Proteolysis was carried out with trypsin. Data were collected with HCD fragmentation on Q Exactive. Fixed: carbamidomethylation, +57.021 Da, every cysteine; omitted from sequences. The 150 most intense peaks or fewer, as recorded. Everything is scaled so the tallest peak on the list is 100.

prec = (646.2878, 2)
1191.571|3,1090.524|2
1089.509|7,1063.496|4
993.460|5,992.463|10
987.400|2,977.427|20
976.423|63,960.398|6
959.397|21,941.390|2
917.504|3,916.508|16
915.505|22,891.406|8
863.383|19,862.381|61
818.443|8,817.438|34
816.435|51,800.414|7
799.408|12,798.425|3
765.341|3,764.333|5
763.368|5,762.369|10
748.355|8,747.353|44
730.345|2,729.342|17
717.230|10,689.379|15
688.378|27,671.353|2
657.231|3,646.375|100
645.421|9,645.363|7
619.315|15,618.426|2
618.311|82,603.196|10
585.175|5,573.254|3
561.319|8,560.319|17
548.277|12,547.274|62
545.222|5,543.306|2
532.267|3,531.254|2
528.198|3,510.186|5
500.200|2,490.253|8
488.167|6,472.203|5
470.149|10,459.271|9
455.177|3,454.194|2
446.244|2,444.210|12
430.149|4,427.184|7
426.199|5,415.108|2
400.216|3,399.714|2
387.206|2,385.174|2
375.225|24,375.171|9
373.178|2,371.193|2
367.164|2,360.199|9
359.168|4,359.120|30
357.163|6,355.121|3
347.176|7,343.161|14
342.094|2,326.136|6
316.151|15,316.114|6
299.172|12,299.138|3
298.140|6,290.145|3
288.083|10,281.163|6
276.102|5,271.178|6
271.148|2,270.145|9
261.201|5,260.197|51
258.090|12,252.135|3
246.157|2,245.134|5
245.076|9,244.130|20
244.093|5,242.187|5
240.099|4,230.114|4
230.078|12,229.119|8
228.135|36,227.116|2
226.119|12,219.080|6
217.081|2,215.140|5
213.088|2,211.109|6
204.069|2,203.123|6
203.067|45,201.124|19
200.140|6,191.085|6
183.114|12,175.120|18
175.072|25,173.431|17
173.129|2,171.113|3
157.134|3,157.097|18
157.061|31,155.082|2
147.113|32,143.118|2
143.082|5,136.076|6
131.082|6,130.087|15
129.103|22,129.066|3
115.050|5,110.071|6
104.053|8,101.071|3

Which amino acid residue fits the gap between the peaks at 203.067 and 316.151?
Gap of 113.084 observed, consistent with residue mass 113.084 for leucine or isoleucine (L/I).

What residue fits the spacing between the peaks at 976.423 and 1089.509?
gap=113.086; residue=leucine or isoleucine (L/I); residue mass=113.084

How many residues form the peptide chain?
Number of residues: 12.

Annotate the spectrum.
  147.113 y1 +K
  260.197 y2 +I
  375.225 y3 +D
  490.253 y4 +D
  547.274 y5 +G
  618.311 y6 +A
  747.353 y7 +E
  862.381 y8 +D
  976.423 y9 +N
  1089.509 y10 +L
  203.067 b2 +SD
  316.151 b3 +L
  545.222 b5 +ND
  129.103 y1-H2O
  130.087 y1-NH3
  242.187 y2-H2O
  729.342 y7-H2O
  959.397 y9-NH3
  298.140 b3-H2O
  528.198 b5-NH3
  175.072 a2
  101.071 internal-AG-CO
  129.066 internal-AG
  200.140 internal-LN-CO
  201.124 internal-DL-CO
  217.081 internal-DE-CO
  228.135 internal-LN
  229.119 internal-DL
  230.078 internal-ND
  244.093 internal-AGD
  245.076 internal-DE
  288.083 internal-GDD
  316.114 internal-DEA
  343.161 internal-DLN
  359.120 internal-NDE
  472.203 internal-LNDE
  204.069 b2+i
  261.201 y2+i
  548.277 y5+i
  619.315 y6+i
  730.345 y7-H2O+i
  748.355 y7+i
  863.383 y8+i
  960.398 y9-NH3+i
  977.427 y9+i

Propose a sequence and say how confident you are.
1. SDLNDEAGDDIK - secure

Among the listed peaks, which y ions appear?
y1, y2, y3, y4, y5, y6, y7, y8, y9 and y10.

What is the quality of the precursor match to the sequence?
Calculated m/z: 646.2861; error: +2.7 ppm.

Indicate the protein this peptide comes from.
14-3-3-like protein GF14 upsilon (GRF5, P42645), residues 238 to 249 (other genes whose proteins hold it: 1).

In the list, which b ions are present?
b2, b3 and b5.